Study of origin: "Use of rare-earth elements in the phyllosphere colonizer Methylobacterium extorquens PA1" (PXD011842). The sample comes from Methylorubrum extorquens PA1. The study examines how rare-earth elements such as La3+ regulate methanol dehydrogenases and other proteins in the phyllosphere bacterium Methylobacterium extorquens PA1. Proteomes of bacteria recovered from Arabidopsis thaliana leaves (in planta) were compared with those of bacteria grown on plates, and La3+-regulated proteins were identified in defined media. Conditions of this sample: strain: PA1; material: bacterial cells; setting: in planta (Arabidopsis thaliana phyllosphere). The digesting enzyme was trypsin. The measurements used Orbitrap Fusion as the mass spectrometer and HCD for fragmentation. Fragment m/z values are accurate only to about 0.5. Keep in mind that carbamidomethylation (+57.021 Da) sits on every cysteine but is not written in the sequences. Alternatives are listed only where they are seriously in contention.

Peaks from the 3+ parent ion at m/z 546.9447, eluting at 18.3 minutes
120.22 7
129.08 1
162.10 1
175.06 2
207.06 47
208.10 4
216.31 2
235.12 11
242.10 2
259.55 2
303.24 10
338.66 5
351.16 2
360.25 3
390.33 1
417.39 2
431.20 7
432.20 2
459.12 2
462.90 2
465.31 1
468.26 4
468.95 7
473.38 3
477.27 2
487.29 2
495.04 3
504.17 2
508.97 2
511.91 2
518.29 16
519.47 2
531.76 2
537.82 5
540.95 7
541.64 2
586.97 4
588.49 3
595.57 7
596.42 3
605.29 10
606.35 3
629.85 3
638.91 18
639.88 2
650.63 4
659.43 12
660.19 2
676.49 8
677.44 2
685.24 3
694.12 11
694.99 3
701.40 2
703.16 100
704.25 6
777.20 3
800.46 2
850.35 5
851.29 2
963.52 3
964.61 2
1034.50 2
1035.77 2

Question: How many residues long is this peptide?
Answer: Residue count: 15.

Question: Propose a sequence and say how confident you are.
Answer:
* SFSQDRELASSAGRK [0.99]

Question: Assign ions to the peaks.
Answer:
  303.24 y_2
  360.25 y_3
  431.20 y_4
  216.31 y_4(2+)
  518.29 y_5
  605.29 y_6
  676.49 y_7
  338.66 y_7(2+)
  537.82 y_10(2+)
  659.43 y_12(2+)
  703.16 y_13(2+)
  235.12 b_2
  850.35 b_7
  963.52 b_8
  1034.50 b_9
  694.12 y_13-18(2+)
  207.06 a_2
  120.22 immonium F
  519.47 y_5 M+1
  606.35 y_6 M+1
  677.44 y_7 M+1
  851.29 b_7 M+1
  964.61 b_8 M+1

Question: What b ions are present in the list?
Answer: b2, b7, b8 and b9.

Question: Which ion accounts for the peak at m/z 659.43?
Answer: Peak m/z 659.43 -> y_12(2+): the last 12 residues (QDRELASSAGRK), charge 2+.

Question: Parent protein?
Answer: Stress-induced protein (BK022_05095, A0A1S1P8H1), residues 37 to 51 (shared; other genes: 1).

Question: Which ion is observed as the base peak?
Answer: m/z 703.16, ion y_13(2+), the last 13 residues (SQDRELASSAGRK), charge 2+.